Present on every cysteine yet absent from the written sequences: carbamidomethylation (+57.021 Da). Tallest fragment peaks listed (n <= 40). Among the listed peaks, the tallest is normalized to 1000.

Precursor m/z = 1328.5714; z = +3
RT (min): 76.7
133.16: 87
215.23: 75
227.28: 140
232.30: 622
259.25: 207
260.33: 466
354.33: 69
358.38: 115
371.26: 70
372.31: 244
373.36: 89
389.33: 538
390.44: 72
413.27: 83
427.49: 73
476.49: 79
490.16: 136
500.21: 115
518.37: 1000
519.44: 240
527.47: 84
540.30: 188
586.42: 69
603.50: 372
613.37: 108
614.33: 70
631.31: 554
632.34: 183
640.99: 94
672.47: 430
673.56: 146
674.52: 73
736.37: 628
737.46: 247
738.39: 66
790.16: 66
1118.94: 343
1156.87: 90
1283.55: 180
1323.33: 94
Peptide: CVEELPEWNFDGSSTFQSEGSNSDMYLHPVAM[Oxidation]FR via the M+1 peak
Probability correct: 30%
Other candidates: CVEELPEWNFDGSSTFQSEGSN[Deamidated]SDMYLHPVAM[Oxidation]FR (prob. 10%); CVEELPEWNFDGSSTFQ[Deamidated]SEGSNSDMYLHPVAM[Oxidation]FR (prob. 5%); anything else (prob. 55%)
Matched peaks for the first candidate:
133.16: 87 (a1)
215.23: 75 (?)
227.28: 140 (?)
232.30: 622 (a2)
259.25: 207 (?)
260.33: 466 (b2)
354.33: 69 (?)
358.38: 115 (?)
371.26: 70 (b3-18)
372.31: 244 (?)
373.36: 89 (?)
389.33: 538 (b3)
390.44: 72 (b3 13C)
413.27: 83 (?)
427.49: 73 (?)
476.49: 79 (?)
490.16: 136 (a4)
500.21: 115 (b4-18)
518.37: 1000 (b4)
519.44: 240 (b4 13C)
527.47: 84 (?)
540.30: 188 (y4)
586.42: 69 (?)
603.50: 372 (?)
613.37: 108 (b5-18)
614.33: 70 (?)
631.31: 554 (b5)
632.34: 183 (b5 13C)
640.99: 94 (y10(2+))
672.47: 430 (?)
673.56: 146 (?)
674.52: 73 (?)
736.37: 628 (y6)
737.46: 247 (y6 13C)
738.39: 66 (?)
790.16: 66 (?)
1118.94: 343 (?)
1156.87: 90 (?)
1283.55: 180 (?)
1323.33: 94 (?)

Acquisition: The sample analysed here came from Mus musculus. Experimental condition: material: retina; genotype: RhoP23H/WT heterozygous; health: retinitis pigmentosa model (autosomal dominant). Protein cleavage by trypsin. How were the spectra acquired? On Orbitrap Fusion Lumos, using HCD. Fragments were measured at unit resolution, so match them within 0.5 m/z.